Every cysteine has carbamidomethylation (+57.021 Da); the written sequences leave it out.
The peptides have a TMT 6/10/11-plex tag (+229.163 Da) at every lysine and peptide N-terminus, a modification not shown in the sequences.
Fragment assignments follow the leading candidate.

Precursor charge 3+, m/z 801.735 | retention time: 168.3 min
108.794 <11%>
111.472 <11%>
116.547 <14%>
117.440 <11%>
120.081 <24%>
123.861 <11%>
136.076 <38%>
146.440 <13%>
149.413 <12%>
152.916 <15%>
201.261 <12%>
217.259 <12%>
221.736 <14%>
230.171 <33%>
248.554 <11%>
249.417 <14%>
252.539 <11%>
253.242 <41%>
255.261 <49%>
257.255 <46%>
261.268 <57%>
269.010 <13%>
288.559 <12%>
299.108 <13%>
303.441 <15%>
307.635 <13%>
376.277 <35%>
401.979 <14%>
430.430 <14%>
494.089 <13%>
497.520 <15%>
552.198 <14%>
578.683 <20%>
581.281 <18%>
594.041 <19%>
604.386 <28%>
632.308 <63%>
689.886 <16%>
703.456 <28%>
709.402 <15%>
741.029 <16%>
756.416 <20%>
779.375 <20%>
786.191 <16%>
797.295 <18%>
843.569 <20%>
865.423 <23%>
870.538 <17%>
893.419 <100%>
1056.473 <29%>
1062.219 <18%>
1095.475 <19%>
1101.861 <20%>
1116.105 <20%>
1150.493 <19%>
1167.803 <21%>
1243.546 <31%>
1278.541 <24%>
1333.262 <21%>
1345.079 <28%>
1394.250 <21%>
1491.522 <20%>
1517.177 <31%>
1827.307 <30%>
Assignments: imm F at 120.081, imm Y at 136.076, tag ion at 230.171, y(1) at 376.277, y(3) at 604.386, b(4) at 632.308, y(4) at 703.456, b(5) at 779.375, a(6) at 865.423, b(6) at 893.419, b(7) at 1056.473
Proposed peptide: EGTDFNYEGCINAVIDK (confidence 0.90)
Mods: only the fixed ones
Elemental formula: C99[13C]8H165N23[15N]2O35S
Monoisotopic mass: 2402.1830 Da
Backbone bonds with an ion: 7 of 16
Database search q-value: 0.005
Observed mass: 2402.183 Da
Residues whose order the peaks leave open: E1-D4, E8-A13, I15-D16

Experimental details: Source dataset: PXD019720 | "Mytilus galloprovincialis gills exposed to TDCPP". The sample derives from Mytilus galloprovincialis. Cleaved with trypsin. Mass spectrometer used: LTQ Orbitrap Elite.